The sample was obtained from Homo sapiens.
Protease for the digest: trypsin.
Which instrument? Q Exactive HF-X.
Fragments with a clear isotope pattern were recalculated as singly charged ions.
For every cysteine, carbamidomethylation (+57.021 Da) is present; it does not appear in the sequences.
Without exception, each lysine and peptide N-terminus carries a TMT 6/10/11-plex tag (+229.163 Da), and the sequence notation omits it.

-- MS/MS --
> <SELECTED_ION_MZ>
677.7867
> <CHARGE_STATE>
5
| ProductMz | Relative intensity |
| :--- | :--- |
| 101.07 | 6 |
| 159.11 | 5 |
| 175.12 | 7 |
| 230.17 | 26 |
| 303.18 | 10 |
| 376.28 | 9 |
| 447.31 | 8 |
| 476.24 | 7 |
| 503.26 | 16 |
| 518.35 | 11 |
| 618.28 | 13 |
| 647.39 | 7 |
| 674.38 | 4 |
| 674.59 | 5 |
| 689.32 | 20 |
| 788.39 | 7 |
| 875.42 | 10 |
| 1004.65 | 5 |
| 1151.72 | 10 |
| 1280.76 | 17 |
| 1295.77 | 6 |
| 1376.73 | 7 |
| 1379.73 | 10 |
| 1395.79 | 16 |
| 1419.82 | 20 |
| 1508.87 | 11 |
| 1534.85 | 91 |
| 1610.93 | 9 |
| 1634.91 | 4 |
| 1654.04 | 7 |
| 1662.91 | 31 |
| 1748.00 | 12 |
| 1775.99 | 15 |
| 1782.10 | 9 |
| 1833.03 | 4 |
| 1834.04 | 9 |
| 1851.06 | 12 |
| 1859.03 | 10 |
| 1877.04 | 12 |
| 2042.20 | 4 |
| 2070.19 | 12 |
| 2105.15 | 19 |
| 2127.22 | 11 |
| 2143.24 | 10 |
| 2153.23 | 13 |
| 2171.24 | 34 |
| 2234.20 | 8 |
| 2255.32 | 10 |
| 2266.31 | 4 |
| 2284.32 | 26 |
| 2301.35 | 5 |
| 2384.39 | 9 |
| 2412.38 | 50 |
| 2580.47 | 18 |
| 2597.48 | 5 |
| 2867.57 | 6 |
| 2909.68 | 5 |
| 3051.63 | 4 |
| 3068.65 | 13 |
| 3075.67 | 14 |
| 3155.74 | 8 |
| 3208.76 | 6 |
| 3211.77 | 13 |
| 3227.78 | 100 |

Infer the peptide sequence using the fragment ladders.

At charge 5+, a precursor m/z of 677.7867 gives a neutral mass of 3383.897 Da.

y series | from C-terminus | start H2O + H+ (19.018):
y1 376.28: +357.26 = K(+229.16)
y2 447.31: +71.03 = A
y3 518.35: +71.04 = A
y4 647.39: +129.04 = E
y5 1004.65: +357.26 = K(+229.16)
y6 1151.72: +147.07 = F
y7 1280.76: +129.04 = E
y8 1395.79: +115.03 = D
y9 1508.87: +113.08 = L/I
y(n) 1851.06: +342.19 = a gap that could be R + W
y(n) 2909.68: +1058.62 = an unread stretch
The gap from the last y ion to the whole peptide (MH+) is 475.22, which corresponds to a gap that could be D + M, after taking off the terminal +229.16

For the b series, read from the N-terminus and start from a proton (1.007):
b2 476.24: +475.23 = a gap that could be D + M, after taking off the terminal +229.16
b(n) 1419.82: +943.58 = an unread stretch
b(n) 1534.85: +115.03 = D
b(n) 1662.91: +128.06 = Q
b(n) 1775.99: +113.08 = L/I
b(n) 1877.04: +101.05 = T
b(n) 2105.15: +228.11 = a gap that could be D + L/I, or E + V, or M + P
b(n) 2234.20: +129.05 = E
b(n) 2867.57: +633.37 = an unread stretch
From the final b ion to the whole peptide (MH+ minus water): 499.32 = an unread stretch

What the steps support is <gap 475.23><gap 943.58>DQLTLDEFKEAAK; they leave the rest open. I and L are not distinguished.

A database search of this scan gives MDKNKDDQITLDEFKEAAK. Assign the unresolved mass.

475.23 = [TMT6plex]-MD (calculated 475.230)
943.58 = K[TMT6plex]NK[TMT6plex]D (calculated 943.586)
Whole peptide: calculated 3383.898 Da, measured 3383.897.

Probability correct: 99%
Matched peaks:
y1 376.28
y2 447.31
y3 518.35
y4 647.39
y5 1004.65
y6 1151.72
y7 1280.76
y8 1395.79
y9 1508.87
y12 1851.06
y17 2909.68
b2 476.24
b6 1419.82
b7 1534.85
b8 1662.91
b9 1775.99
b10 1877.04
b12 2105.15
b13 2234.20
b16 2867.57
y12-NH3 1834.04
b10-H2O 1859.03
a8 1634.91
a9 1748.00
precursor-NH3^5+ 674.38
imm. Q 101.07
cleaved tag 230.17
precursor-NH3^5+ isotope 674.59